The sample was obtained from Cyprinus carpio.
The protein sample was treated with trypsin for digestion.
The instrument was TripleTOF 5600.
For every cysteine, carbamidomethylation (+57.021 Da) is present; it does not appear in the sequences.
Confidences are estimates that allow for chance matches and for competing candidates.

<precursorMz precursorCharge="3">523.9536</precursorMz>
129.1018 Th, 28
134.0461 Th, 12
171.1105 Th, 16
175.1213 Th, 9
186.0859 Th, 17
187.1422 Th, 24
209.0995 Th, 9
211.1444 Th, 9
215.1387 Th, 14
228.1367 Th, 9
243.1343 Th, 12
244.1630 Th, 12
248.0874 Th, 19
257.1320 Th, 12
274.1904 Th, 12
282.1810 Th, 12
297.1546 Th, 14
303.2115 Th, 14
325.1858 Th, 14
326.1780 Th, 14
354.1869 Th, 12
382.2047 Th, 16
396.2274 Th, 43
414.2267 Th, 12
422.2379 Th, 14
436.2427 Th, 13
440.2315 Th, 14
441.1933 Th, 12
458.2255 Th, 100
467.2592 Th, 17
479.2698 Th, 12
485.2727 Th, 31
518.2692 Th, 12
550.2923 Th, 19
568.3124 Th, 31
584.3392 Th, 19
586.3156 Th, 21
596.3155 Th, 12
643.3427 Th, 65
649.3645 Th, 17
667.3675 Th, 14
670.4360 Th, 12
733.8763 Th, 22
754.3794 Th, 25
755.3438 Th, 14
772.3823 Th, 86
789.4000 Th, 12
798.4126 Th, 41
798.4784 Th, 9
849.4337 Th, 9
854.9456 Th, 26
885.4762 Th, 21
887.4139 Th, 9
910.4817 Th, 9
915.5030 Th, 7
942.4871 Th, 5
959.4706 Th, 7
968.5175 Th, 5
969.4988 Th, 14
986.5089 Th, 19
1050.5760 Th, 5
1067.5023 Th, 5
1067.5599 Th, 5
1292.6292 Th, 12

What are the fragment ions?
458.2255	y4
772.3823	y7
643.3427	y6
485.2727	b6
568.3124	y5-H2O
754.3794	y7-H2O
586.3156	y5
885.4762	y8
584.3392	b7
986.5089	y9
248.0874	y2
467.2592	b6-H2O
186.0859	int(GGA)
171.1105	b2
755.3438	y7-NH3
215.1387	int(TL)
667.3675	b8-H2O
969.4988	y9-NH3
325.1858	int(PLN)
134.0461	y1
441.1933	y4-NH3
243.1343	int(LE)
518.2692	p-NH3^3
228.1367	b3
798.4784	b9
211.1444	int(PL)
1067.5599	y10-H2O
968.5175	y9-H2O

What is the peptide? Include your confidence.
LGGASVVTLEGKPLND
Probability correct: 99%
Alternatives: n/a

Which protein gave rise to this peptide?
Cofilin-2-like (cfl1, A0A8C1K3C3), residues 162 to 177; the same sequence is also encoded elsewhere (other genes: 2).